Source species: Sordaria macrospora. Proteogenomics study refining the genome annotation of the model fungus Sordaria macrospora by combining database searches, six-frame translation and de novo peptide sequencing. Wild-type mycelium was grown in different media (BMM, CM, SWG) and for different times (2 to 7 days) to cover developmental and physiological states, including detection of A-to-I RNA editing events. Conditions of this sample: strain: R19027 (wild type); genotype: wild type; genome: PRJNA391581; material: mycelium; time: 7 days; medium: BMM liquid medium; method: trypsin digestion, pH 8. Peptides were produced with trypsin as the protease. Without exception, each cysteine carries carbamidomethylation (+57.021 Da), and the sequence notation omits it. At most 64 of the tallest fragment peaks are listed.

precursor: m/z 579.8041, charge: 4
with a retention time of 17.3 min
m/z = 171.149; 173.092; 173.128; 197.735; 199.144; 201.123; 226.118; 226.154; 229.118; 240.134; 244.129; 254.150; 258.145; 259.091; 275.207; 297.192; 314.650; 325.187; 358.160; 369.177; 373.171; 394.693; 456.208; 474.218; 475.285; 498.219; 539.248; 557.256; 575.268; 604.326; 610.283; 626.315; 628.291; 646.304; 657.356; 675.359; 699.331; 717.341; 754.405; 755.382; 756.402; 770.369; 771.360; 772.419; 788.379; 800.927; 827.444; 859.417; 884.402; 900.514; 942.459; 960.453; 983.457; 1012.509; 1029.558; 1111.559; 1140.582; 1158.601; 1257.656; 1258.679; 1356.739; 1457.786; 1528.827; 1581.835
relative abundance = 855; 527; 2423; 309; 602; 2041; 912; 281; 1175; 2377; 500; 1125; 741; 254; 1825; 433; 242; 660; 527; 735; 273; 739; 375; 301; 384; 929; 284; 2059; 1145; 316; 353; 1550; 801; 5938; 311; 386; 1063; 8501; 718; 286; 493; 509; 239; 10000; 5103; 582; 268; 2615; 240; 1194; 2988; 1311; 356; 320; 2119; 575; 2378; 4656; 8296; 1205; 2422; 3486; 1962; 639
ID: KEDTTAAAATVVEEKPAEAEKK [very high, 99%]
PTMs: none | Chemical formula: C98H166N26O38 | Backbone bonds with an ion: 18 of 21 | Protein's organism: Sordaria macrospora | Measured neutral mass: 2315.187 Da | Residues whose order the peaks leave open: K1-E2, A19-E20
Peak annotations: 171.149 int. VV-CO | 173.092 int. TA | 173.128 int. TV-CO | 199.144 int. VV | 201.123 int. TV | 226.118 int. TAA-H2O | 226.154 int. KP | 229.118 int. VE | 240.134 b(2)-H2O | 244.129 int. TAA | 258.145 b(2) | 259.091 int. EE | 275.207 y(2) | 297.192 int. KPA | 314.650 b(6)-H2O^2+ | 358.160 int. VEE | 369.177 int. PAEA | 373.171 b(3) | 394.693 b(8)^2+ | 456.208 b(4)-H2O | 474.218 b(4) | 475.285 y(4) | 498.219 int. PAEAE | 557.256 b(5)-H2O | 575.268 b(5) | 604.326 y(5) | 626.315 int. PAEAEK | 628.291 b(6)-H2O | 646.304 b(6) | 657.356 y(6)-H2O | 675.359 y(6) | 699.331 b(7)-H2O | 717.341 b(7) | 754.405 y(7)-H2O | 756.402 y(14)-NH3^2+ | 770.369 b(8)-H2O | 771.360 b(8)-NH3 | 772.419 y(7) | 788.379 b(8) | 827.444 y(16)-NH3^2+ | 859.417 b(9) | 900.514 y(8) | 942.459 b(10)-H2O | 960.453 b(10) | 1029.558 y(9) | 1140.582 b(12)-H2O | 1158.601 b(12) | 1257.656 y(11) | 1356.739 y(12) | 1457.786 y(13) | 1528.827 y(14) | 1581.835 y(15)-H2O